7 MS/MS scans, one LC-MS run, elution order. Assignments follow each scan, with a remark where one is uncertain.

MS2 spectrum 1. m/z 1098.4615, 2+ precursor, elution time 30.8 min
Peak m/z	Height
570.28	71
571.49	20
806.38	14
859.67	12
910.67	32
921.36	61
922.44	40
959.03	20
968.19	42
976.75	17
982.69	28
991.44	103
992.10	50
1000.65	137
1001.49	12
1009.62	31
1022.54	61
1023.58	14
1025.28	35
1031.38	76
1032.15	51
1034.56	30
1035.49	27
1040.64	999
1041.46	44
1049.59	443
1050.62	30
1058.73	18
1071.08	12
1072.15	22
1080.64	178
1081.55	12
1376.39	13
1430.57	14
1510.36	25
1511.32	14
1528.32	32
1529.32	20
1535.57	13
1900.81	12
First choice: METVSNASSSSNPS[+79.9663]S[+79.9663]PGRIK
Probability: 25%
Not ruled out: METVSNASSS[+79.9663]SNPSS[+79.9663]PGRIK (prob. 15%); METVSNASS[+79.9663]SSNPSS[+79.9663]PGRIK (prob. 15%); METVSNASSSS[+79.9663]NPSS[+79.9663]PGRIK (prob. 10%)
The fragments leave the site open.
Peak labels, taking the likeliest candidate: 570.28 y5; 806.38 y7-98; 1049.59 p-98^2; 1528.32 b15-98; 1529.32 b15-98 isotope

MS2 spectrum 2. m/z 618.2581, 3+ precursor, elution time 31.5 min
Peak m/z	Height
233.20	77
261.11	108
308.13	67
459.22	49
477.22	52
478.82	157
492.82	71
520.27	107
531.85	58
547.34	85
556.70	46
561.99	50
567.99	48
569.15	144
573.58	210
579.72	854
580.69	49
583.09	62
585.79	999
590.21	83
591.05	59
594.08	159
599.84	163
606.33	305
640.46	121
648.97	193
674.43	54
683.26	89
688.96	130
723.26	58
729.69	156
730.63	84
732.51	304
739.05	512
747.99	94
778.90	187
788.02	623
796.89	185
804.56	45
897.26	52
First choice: FLESPS[+79.9663]RSSS[+79.9663]PTNQR
Probability: 40%
Not ruled out: FLESPSRS[+79.9663]SS[+79.9663]PTNQR (prob. 10%); FLESPSRSS[+79.9663]S[+79.9663]PTNQR (prob. 10%); FLES[+79.9663]PSRSSS[+79.9663]PTNQR (prob. 10%)
The fragments leave the site open.
Peak labels, taking the likeliest candidate: 233.20 a2; 261.11 b2; 308.13 y5^2; 459.22 b4-18; 477.22 b4; 478.82 y8^2; 492.82 b8^2; 531.85 y13^3; 556.70 y9^2; 585.79 p-98^3; 640.46 y10^2; 683.26 y12-98^2; 688.96 y11^2; 732.51 y12^2; 747.99 y13-98^2; 788.02 y13-18^2; 796.89 y13^2; 804.56 y14-98^2; 897.26 b7

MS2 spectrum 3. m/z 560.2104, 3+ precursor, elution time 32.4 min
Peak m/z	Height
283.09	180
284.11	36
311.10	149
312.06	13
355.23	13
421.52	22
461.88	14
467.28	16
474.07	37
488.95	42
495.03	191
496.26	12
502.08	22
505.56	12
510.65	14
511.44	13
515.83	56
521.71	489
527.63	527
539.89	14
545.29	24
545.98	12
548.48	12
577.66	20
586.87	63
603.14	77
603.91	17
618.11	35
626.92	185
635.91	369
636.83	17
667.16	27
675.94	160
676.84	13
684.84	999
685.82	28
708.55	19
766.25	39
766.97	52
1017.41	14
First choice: FYYSSGS[+79.9663]SS[+79.9663]PTHAK
Probability: 40%
Not ruled out: FYYSSGSS[+79.9663]S[+79.9663]PTHAK (prob. 25%); FYYSSGSSS[+79.9663]PT[+79.9663]HAK (prob. 10%); FYYSS[+79.9663]GSSS[+79.9663]PTHAK (prob. 5%)
The fragments leave the site open.
Peak labels, taking the likeliest candidate: 283.09 a2; 311.10 b2; 474.07 b3; 527.63 p-98^3; 635.91 y12-98^2; 675.94 y12-18^2; 684.84 y12^2; 766.25 y13^2

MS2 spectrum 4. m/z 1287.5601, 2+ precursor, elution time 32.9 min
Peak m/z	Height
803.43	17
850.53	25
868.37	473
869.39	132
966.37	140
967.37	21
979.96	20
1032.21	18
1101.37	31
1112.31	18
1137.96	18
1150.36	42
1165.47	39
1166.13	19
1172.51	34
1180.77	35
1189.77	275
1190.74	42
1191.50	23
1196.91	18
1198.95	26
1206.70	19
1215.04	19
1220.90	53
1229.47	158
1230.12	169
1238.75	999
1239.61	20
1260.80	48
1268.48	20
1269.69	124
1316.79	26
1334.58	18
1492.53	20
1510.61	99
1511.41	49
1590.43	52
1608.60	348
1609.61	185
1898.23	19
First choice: IATQSQRT[+79.9663]PPGS[+79.9663]PSSELSAEDQK
Probability: 15%
Not ruled out: IATQS[+79.9663]QRTPPGS[+79.9663]PSSELSAEDQK (prob. 10%); IATQSQRT[+79.9663]PPGSPSS[+79.9663]ELSAEDQK (prob. 10%); IATQSQRT[+79.9663]PPGSPSSELS[+79.9663]AEDQK (prob. 10%)
The fragments leave the site open.
Peak labels, taking the likeliest candidate: 868.37 b8-98; 869.39 b8-98 isotope; 966.37 b8; 967.37 b8 isotope; 1101.37 b21-98^2; 1150.36 b21^2; 1165.47 b22-98^2; 1172.51 y11-18; 1238.75 p-98^2; 1510.61 y15-98; 1511.41 y15-98 isotope; 1590.43 y15-18; 1608.60 y15; 1609.61 y15 isotope

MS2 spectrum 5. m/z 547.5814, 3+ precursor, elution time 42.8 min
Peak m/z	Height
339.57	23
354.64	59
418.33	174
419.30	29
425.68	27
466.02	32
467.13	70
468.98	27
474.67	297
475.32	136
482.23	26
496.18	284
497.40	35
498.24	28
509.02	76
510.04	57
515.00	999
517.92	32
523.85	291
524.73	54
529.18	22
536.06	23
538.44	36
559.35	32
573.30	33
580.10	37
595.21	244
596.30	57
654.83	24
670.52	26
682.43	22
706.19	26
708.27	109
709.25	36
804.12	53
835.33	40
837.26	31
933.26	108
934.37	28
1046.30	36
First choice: TRS[+79.9663]LS[+79.9663]VEIVYEGK
Probability: 55%
Not ruled out: T[+79.9663]RSLS[+79.9663]VEIVYEGK (prob. 25%); T[+79.9663]RS[+79.9663]LSVEIVYEGK (prob. 15%)
The fragments leave the site open.
Peak labels, taking the likeliest candidate: 354.64 y6^2; 418.33 b7-98^2; 467.13 b7^2; 474.67 b8-98^2; 496.18 y4; 515.00 p-98^3; 523.85 b8^2; 573.30 b9^2; 595.21 y5; 596.30 y5 isotope; 654.83 b10^2; 670.52 b11-98^2; 706.19 b6-98; 708.27 y6; 709.25 y6 isotope; 804.12 b6; 835.33 b7-98; 837.26 y7; 933.26 b7; 934.37 b7 isotope; 1046.30 b8

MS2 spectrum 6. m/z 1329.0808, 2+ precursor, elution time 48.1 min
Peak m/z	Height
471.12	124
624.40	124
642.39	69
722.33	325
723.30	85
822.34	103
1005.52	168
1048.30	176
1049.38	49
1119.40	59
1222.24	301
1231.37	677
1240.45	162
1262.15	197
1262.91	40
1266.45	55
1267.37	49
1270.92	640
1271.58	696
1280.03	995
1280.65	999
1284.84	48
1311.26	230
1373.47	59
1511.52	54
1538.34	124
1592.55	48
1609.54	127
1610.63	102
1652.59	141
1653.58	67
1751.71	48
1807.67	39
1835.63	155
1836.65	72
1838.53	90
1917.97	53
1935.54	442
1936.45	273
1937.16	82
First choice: SRS[+79.9663]PVDSPVPASMFAPEPSS[+79.9663]PGAAR
Probability: 60%
Not ruled out: SRSPVDS[+79.9663]PVPASMFAPEPSS[+79.9663]PGAAR (prob. 15%); SRS[+79.9663]PVDSPVPASMFAPEPS[+79.9663]SPGAAR (prob. 10%); S[+79.9663]RSPVDSPVPASMFAPEPSS[+79.9663]PGAAR (prob. 5%)
The fragments leave the site open.
Peak labels, taking the likeliest candidate: 471.12 y5; 722.33 b6; 723.30 b6 isotope; 822.34 y8; 1005.52 b9; 1048.30 y10; 1049.38 y10 isotope; 1119.40 y11; 1266.45 y12; 1267.37 y12 isotope; 1280.03 p-98^2; 1373.47 b13-18; 1511.52 b15-98; 1538.34 b14; 1592.55 b15-17; 1609.54 b15; 1610.63 b15 isotope; 1652.59 y16; 1751.71 y17; 1807.67 a17; 1835.63 b17; 1836.65 b17 isotope; 1917.97 y19-18; 1935.54 y19; 1936.45 y19 isotope

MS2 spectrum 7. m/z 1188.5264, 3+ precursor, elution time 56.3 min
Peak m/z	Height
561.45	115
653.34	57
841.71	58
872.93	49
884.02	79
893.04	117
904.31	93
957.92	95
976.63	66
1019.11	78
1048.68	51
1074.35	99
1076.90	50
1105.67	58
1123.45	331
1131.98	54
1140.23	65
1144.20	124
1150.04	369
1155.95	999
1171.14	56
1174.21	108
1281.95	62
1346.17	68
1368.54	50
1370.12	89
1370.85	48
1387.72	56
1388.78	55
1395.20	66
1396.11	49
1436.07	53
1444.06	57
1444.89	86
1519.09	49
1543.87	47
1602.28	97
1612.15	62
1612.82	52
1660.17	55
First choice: GSINGYHVNGAINDAES[+79.9663]VDSLS[+79.9663]EGLETLSIDAR
Probability: 25%
Not ruled out: GSINGYHVNGAINDAESVDS[+79.9663]LS[+79.9663]EGLETLSIDAR (prob. 25%); GSINGYHVNGAINDAES[+79.9663]VDS[+79.9663]LSEGLETLSIDAR (prob. 10%); GS[+79.9663]INGYHVNGAINDAESVDSLS[+79.9663]EGLETLSIDAR (prob. 10%)
The fragments leave the site open.
Peak labels, taking the likeliest candidate: 561.45 y5 or b17-98^3; 841.71 b17-98^2; 893.04 y16^2; 904.31 y8; 976.63 y17^2; 1048.68 b21-98^2; 1074.35 y10; 1131.98 b22-98^2; 1155.95 p-98^3; 1281.95 b25-98^2; 1346.17 b26-98^2; 1368.54 y25^2; 1370.12 y12; 1395.20 b26^2; 1519.09 y28-98^2; 1602.28 b30^2; 1612.82 b16

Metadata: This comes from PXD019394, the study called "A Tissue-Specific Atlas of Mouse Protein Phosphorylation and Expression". The sample originates from Mus musculus. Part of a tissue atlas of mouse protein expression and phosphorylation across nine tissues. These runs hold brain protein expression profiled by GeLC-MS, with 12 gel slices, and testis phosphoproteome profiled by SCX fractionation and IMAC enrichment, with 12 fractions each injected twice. Experimental condition: run type: fraction series; material: testis; extract: phosphopeptides, SCX-IMAC enrichment; fraction: 5. Digestion of the proteins employed trypsin. The spectra come from LTQ Orbitrap, and fragmentation was by CID. Fragment m/z values are accurate only to about 0.5.